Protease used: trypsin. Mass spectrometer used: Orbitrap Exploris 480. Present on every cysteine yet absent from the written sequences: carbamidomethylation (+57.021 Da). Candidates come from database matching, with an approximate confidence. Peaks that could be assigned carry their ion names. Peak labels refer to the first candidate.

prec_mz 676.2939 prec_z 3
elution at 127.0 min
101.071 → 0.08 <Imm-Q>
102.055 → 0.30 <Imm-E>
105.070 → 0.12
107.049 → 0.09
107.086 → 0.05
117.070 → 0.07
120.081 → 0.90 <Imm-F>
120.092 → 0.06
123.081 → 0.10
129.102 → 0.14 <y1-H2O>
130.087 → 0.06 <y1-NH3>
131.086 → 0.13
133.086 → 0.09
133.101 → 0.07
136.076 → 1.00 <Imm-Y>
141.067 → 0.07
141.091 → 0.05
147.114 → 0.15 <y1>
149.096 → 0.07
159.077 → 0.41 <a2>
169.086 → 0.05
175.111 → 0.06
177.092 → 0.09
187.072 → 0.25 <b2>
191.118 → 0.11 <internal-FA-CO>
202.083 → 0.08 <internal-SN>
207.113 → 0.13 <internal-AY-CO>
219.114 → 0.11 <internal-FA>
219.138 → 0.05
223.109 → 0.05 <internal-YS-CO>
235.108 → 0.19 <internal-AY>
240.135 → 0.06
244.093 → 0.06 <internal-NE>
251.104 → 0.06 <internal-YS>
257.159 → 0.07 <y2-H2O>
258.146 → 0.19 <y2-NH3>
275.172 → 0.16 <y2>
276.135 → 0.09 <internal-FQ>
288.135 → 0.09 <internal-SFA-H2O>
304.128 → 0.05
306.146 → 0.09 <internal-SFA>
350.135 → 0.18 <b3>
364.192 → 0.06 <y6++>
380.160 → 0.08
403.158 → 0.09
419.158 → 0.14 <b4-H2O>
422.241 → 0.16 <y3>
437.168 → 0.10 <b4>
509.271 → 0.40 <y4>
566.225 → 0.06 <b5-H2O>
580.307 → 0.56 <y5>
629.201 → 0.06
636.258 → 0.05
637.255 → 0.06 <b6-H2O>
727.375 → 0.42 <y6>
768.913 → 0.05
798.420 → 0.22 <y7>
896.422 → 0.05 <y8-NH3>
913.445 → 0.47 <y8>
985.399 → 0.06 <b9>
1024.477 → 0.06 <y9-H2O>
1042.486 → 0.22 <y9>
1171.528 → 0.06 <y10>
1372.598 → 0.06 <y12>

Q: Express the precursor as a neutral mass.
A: Evaluating 3 × (m/z − 1.00728) gives 2025.860 Da.

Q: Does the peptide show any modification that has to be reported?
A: The answer is no.

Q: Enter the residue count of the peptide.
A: Peptide length = 18 residues.

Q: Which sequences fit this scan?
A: DAYSFASNEEDAFASFQK
Reliability: high, 99%

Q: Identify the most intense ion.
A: That peak, m/z 136.076, is Imm-Y: the immonium ion of tyrosine.

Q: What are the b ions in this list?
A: b2, b3, b4 and b9.

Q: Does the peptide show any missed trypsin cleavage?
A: No, none.

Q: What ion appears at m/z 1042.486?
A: m/z 1042.486 corresponds to y9, i.e. the last 9 residues (EDAFASFQK), charge 1+.